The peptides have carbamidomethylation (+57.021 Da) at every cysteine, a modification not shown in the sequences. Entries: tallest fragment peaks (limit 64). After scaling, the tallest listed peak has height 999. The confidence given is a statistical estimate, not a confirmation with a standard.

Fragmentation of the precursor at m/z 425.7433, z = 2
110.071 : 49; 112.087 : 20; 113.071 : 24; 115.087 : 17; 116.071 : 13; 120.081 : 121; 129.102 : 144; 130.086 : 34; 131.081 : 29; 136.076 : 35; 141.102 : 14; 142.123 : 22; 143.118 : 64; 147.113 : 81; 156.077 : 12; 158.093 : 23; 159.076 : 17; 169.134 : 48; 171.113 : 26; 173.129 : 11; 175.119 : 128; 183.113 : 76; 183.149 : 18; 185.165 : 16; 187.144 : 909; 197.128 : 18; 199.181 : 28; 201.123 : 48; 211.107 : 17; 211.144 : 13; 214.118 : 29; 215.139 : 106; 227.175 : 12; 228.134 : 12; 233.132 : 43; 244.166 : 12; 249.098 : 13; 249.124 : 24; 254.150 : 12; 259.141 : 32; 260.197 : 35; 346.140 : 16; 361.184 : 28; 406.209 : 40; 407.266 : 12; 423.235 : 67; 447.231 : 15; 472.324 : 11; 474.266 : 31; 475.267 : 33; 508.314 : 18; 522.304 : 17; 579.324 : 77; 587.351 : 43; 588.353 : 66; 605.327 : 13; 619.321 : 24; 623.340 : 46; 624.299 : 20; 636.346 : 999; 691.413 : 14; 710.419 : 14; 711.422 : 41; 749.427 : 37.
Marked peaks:
mz,ion
175.119,y1
423.235,y3
522.304,y4
579.324,y5
636.346,y6
749.427,y7
215.139,b2
158.093,y1-NH3
259.141,y2-NH3
406.209,y3-NH3
619.321,y6-NH3
197.128,b2-H2O
254.150,b3-H2O
187.144,a2
244.166,a3
143.118,internal LG-CO
171.113,internal LG
214.118,internal GGV
228.134,internal LGG
249.124,internal FT
112.087,imm(R-NH3)
120.081,imm(F)
Proposed sequence: TLGGVFTR
Conf.: 99%
Elemental formula: C38H63N11O11
Precursor error: +1.4 ppm
Intensity explained: 68%
Cleavages seen: 6 of 7
Protein match: Chaperone protein DnaK (dnaK, A0A857DFR9)
Protein positions: 374-381
Neutral mass: 849.472 Da
Order taken from the database: F6-T7

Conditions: The protein sample was treated with trypsin for digestion. The instrument was Orbitrap Exploris 480, and the fragmentation method was HCD.